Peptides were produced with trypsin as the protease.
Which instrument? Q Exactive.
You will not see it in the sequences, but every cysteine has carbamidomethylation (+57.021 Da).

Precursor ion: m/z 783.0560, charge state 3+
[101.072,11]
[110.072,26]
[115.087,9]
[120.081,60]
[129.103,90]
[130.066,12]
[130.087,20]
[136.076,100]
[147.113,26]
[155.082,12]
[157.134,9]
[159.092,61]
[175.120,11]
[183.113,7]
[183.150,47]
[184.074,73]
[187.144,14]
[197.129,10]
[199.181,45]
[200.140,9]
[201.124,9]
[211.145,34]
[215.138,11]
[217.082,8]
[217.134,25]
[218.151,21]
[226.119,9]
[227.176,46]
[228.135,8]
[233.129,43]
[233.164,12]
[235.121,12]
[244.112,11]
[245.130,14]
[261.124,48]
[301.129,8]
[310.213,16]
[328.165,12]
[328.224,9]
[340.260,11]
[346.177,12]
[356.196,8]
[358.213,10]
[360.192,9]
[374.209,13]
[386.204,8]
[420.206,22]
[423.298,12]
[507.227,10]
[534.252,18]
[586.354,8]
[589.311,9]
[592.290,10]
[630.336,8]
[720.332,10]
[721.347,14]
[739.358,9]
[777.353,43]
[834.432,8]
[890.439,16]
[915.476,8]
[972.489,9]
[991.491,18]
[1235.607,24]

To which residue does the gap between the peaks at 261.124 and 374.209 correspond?
Delta = 113.085; match: leucine or isoleucine (L/I) (residue mass 113.084).

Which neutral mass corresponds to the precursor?
The m/z less the proton mass (1.00728), all multiplied by 3, is 2346.146 Da.

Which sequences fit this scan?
{"YPLFGGWKYPFTIGWNSDAK": "99%"}

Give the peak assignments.
y1 147.113
y2 218.151
y4 420.206
y5 534.252
y6 720.332
y7 777.353
y8 890.439
y9 991.491
y11 1235.607
b2 261.124
b3 374.209
y1-18 129.103
y1-17 130.087
y2-18 200.140
y2-17 201.124
b3-18 356.196
a2 233.129
internal-PL-28 183.150
internal-TI-28 187.144
internal-TI-18 197.129
internal-PL 211.145
internal-TI 215.138
internal-PF-28 217.134
internal-PF 245.130
internal-WN 301.129
internal-PFT-18 328.165
internal-PFT 346.177
internal-PLF 358.213
Imm-F 120.081
Imm-Y 136.076
Imm-W 159.092

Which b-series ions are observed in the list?
b2 and b3.